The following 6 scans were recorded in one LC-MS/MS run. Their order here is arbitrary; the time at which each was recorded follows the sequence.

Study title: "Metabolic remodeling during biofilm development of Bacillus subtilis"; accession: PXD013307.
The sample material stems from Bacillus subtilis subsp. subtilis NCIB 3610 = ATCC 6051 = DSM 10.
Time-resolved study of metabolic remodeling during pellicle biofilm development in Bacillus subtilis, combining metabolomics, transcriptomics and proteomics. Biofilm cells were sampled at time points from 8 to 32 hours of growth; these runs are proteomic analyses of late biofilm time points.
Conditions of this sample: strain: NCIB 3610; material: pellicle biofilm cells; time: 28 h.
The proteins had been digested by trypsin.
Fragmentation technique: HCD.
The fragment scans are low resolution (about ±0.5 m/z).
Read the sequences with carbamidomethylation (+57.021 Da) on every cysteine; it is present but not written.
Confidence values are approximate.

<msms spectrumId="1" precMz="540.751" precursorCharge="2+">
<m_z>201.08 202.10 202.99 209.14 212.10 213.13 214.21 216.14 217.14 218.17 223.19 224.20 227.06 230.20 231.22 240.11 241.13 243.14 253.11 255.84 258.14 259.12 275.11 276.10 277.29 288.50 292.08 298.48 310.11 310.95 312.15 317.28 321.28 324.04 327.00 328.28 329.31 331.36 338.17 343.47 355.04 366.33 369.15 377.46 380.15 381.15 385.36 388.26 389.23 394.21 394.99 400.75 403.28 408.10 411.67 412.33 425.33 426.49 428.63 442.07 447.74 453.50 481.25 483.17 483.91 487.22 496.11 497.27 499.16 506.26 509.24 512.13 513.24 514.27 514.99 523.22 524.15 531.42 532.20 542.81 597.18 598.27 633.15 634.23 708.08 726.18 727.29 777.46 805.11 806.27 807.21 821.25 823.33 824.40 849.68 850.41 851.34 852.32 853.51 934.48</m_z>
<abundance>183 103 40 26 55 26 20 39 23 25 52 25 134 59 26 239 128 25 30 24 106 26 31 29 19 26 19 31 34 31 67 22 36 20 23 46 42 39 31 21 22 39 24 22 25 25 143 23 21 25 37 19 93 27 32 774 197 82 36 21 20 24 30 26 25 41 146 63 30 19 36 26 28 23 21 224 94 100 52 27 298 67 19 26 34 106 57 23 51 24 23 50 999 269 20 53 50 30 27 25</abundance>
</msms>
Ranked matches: {"EQPETASYR": "very strong, 99%"}
Identified fragments: 240.11 = b2-H2O | 258.14 = b2 | 327.00 = a3 | 355.04 = b3 | 403.28 = y7-H2O++ | 412.33 = y7++ | 425.33 = y3 | 496.11 = y4 | 497.27 = y4 iso1 | 531.42 = prec-H2O++ | 597.18 = y5 | 598.27 = y5 iso1 | 726.18 = y6 or b7-NH3 | 823.33 = y7 | 824.40 = y7 iso1
Eluted at 17.7 min

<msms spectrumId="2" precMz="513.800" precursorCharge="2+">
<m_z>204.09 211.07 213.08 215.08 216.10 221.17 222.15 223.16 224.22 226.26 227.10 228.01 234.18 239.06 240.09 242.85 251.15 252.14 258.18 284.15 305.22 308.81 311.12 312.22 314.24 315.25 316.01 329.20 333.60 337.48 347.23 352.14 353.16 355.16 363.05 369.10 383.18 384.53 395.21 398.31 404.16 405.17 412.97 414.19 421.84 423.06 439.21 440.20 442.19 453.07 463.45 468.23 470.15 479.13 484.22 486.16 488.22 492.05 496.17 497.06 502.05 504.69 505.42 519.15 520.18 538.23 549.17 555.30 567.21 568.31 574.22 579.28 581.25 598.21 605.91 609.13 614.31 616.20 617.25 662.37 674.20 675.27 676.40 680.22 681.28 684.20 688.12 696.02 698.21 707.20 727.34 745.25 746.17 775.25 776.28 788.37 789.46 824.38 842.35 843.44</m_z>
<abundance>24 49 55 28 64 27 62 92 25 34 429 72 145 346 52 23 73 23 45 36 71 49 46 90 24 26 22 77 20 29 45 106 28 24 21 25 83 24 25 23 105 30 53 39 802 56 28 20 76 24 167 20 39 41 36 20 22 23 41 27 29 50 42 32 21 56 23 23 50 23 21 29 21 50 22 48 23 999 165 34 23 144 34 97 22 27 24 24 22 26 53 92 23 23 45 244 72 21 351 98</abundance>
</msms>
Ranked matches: {"THITNILSK": "very strong, 99%"}
Identified fragments: 211.07 = a2 | 216.10 = y2-H2O | 227.10 = b4++ | 234.18 = y2 | 239.06 = b2 | 347.23 = y3 | 352.14 = b3 | 353.16 = b3 iso1 | 442.19 = y4-H2O | 463.45 = y8++ | 549.17 = b5-H2O | 567.21 = b5 | 568.31 = b5 iso1 | 675.27 = y6 | 676.40 = y6 iso1 | 680.22 = b6 | 681.28 = b6 iso1 | 788.37 = y7 | 789.46 = y7 iso1
Eluted at 27.5 min

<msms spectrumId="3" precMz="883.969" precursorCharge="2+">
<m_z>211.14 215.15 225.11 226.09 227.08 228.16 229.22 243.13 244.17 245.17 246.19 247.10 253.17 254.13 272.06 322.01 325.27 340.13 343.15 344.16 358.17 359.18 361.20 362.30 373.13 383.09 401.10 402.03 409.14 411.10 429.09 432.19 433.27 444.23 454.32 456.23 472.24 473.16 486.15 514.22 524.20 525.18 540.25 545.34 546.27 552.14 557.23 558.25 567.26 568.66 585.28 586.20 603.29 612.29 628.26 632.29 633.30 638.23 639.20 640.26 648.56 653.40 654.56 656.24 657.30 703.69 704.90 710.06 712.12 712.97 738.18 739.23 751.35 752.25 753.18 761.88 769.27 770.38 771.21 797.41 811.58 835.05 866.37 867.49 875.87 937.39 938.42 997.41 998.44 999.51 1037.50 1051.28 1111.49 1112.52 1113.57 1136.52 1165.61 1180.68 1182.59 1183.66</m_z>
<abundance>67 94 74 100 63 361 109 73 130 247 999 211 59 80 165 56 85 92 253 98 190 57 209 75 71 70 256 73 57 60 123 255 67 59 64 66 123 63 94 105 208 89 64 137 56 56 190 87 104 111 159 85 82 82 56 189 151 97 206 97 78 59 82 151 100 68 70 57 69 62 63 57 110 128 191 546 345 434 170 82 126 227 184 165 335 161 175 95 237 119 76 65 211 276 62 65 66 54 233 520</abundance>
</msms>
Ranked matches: {"VKDELANIDHSIADVK": "very strong, 99%"}
Identified fragments: 211.14 = b2-NH3 | 228.16 = b2 | 246.19 = y2 | 343.15 = b3 | 361.20 = y3 | 362.30 = y3 iso1 | 432.19 = y4 | 433.27 = y4 iso1 | 444.23 = a4 | 454.32 = b4-H2O | 472.24 = b4 | 545.34 = y5 | 546.27 = y5 iso1 | 557.23 = a5 | 567.26 = b5-H2O | 585.28 = b5 | 628.26 = a6 | 632.29 = y6 | 638.23 = b6-H2O | 639.20 = b6-NH3 | 640.26 = b6-NH3 iso1 | 656.24 = b6 | 751.35 = y7-H2O | 769.27 = y7 | 770.38 = b7 | 771.21 = b7 iso1 | 866.37 = b8-NH3 or y8-H2O | 875.87 = prec-NH3++ | 997.41 = y9 | 998.44 = b9 | 999.51 = b9 iso1 | 1111.49 = y10 | 1165.61 = y11-NH3 | 1182.59 = y11
Eluted at 34.9 min

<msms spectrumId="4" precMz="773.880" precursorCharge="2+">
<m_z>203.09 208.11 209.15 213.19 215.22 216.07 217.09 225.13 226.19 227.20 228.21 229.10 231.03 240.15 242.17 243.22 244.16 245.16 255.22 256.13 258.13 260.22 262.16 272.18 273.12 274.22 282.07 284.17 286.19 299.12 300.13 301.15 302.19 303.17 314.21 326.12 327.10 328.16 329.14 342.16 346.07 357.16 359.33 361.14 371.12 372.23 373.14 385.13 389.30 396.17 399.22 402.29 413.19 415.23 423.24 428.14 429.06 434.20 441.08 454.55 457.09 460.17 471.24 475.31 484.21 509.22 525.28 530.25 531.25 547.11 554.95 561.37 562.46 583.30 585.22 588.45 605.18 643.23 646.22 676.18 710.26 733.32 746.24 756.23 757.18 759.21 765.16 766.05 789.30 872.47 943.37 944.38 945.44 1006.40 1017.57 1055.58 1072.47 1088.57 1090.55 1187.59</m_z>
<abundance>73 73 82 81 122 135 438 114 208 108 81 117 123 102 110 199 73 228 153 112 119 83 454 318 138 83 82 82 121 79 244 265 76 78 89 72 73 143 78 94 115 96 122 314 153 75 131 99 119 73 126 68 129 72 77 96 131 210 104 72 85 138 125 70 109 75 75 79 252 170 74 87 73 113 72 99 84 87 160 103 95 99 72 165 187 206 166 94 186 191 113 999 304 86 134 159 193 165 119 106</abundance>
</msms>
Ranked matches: {"MLTEQPNWLMQR": "very strong, 99%"}
Identified fragments: 217.09 = a2 | 245.16 = b2 | 303.17 = y2 | 328.16 = b3-H2O | 346.07 = b3 | 434.20 = y3 | 457.09 = b4-H2O | 475.31 = b4 | 530.25 = y4-NH3 | 547.11 = y4 | 585.22 = b5-H2O | 733.32 = y5 | 944.38 = y7 | 945.44 = y7 iso1 | 1072.47 = y8
Eluted at 44.2 min

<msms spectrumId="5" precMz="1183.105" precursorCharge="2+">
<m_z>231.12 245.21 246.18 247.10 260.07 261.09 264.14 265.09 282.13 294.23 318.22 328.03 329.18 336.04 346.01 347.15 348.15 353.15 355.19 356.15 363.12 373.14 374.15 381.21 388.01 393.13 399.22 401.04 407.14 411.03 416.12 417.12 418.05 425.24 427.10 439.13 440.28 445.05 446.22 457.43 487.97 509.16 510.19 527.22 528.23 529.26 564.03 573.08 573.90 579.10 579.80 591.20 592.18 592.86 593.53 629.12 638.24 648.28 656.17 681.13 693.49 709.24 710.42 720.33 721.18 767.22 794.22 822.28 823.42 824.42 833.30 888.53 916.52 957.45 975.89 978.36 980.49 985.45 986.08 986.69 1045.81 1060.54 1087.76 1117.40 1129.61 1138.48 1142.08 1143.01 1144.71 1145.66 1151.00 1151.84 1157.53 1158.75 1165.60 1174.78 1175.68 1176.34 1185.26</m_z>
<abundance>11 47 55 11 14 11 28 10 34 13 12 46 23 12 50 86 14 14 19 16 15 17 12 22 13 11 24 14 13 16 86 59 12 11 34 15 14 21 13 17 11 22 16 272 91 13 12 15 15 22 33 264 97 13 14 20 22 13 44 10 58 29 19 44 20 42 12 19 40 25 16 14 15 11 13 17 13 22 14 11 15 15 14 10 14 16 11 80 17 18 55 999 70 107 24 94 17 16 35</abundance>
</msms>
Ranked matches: {"CVRPPVIYGDVEFIEPM(+15.99)TVK": "very strong, 99%"}
Identified fragments: 246.18 = y2 | 347.15 = y3 | 399.22 = b3-NH3 | 416.12 = b3 | 591.20 = y5 | 709.24 = b6 | 720.33 = y6 | 721.18 = y6 iso1 | 823.42 = b14++ | 985.45 = b8 | 1157.53 = b10 | 1174.78 = prec-NH3++
Eluted at 48.6 min

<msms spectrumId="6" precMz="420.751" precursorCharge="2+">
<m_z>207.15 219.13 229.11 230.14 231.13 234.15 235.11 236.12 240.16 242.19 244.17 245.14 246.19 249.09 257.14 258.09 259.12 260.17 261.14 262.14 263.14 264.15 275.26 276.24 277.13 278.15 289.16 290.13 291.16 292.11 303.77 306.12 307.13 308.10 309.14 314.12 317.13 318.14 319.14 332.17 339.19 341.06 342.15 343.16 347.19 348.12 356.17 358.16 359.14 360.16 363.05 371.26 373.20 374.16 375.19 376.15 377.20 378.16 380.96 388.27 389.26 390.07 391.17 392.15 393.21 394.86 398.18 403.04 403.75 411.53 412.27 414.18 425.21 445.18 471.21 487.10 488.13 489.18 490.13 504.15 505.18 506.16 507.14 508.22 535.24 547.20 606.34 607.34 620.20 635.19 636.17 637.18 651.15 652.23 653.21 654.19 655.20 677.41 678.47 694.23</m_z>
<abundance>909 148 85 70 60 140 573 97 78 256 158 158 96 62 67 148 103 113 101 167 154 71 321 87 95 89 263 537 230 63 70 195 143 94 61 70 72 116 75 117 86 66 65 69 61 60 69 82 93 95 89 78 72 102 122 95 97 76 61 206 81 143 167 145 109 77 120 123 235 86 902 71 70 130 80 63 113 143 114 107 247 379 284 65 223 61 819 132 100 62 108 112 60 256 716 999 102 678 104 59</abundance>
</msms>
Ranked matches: {"YAAFLKK": "very strong, 98%"}
Identified fragments: 207.15 = a2 | 235.11 = b2 | 257.14 = y2-H2O | 275.26 = y2 | 306.12 = b3 | 371.26 = y3-NH3 | 388.27 = y3 | 425.21 = a4 | 535.24 = y4 | 606.34 = y5 | 607.34 = y5 iso1 | 677.41 = y6 | 678.47 = y6 iso1
Eluted at 23.8 min